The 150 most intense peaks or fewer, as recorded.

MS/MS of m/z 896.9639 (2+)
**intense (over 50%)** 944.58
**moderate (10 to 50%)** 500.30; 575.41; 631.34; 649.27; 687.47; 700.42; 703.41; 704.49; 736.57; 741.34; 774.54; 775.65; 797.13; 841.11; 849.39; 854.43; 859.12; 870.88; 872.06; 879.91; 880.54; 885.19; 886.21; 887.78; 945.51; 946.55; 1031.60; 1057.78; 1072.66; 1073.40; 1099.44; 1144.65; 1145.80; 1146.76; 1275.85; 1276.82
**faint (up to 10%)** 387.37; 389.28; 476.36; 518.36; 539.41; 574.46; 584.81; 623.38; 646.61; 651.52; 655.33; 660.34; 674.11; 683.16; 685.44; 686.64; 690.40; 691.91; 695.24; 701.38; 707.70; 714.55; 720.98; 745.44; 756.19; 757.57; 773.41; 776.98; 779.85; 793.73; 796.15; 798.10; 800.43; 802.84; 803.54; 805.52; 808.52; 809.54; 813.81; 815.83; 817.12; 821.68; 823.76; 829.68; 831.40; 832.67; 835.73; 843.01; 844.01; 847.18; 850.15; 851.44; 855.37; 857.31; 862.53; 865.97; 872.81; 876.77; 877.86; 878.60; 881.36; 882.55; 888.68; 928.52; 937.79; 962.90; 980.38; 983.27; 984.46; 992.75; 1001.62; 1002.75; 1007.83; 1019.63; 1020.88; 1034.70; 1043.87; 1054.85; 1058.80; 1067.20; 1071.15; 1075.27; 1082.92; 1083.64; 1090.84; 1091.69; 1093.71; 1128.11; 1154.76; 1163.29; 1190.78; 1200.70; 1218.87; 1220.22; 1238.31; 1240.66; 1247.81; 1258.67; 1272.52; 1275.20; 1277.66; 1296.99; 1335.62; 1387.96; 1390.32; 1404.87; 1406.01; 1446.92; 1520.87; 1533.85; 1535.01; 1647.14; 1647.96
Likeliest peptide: SIM(+15.99)GIMSLGLAQGEELK
Confidence in the match: 85%
Next best: SIMGIM(+15.99)SLGLAQGEELK, probability 10%
Elemental formula: C76H133N19O26S2
Calculated monoisotopic mass: 1791.9111 Da
Precursor mass error: +1.2 ppm
Share of listed intensity explained: 38%
Bonds covered: 10 of 16
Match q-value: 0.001
From protein: HPr family phosphocarrier protein (ptsH, A0A031WE44)
Location: 45-61
Species: Clostridioides difficile
Residues the ladder does not order: S1-I2, M3-I5, G9-L10, G13-E14, L16-K17
Annotation under the best match: y3 at 389.28; y5 at 575.41; y6 at 703.41; y7 at 774.54; y9 at 944.58; y10 at 1057.78; y11 at 1144.65; y12 at 1275.85; y15^2 at 797.13; b6 at 649.27; b7 at 736.57; b8 at 849.39; b10 at 1019.63; b11 at 1090.84; b12 at 1218.87; b14 at 1404.87; b15 at 1533.85; y6-18 at 685.44; b4-18 at 387.37; b6-18 at 631.34; b8-18 at 831.40; b10-18 at 1001.62; b11-18 at 1072.66; b12-18 at 1200.70; b5-18 or y4-18 at 500.30; y4 or b5 at 518.36; y7 M+1 at 775.65; y9 M+1 at 945.51; y10 M+1 at 1058.80; b11 M+1 at 1091.69; y11 M+1 at 1145.80; y12 M+1 at 1276.82; b15 M+1 at 1535.01

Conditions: The sample under study is from Clostridioides difficile 050-P50-2011. The study examines how Clostridioides difficile adapts to iron limitation and what role the ferric uptake regulator Fur plays, using transcriptomics, proteomics and metabolomics. Wild type and a fur mutant were grown in minimal medium with low (0.2 µM) or high (15 µM) iron and harvested in exponential phase. Cleaved with trypsin. The mass spectrometer used was LTQ Orbitrap Elite, with CID as the fragmentation method. Expect fragment mass errors of up to 0.5 m/z.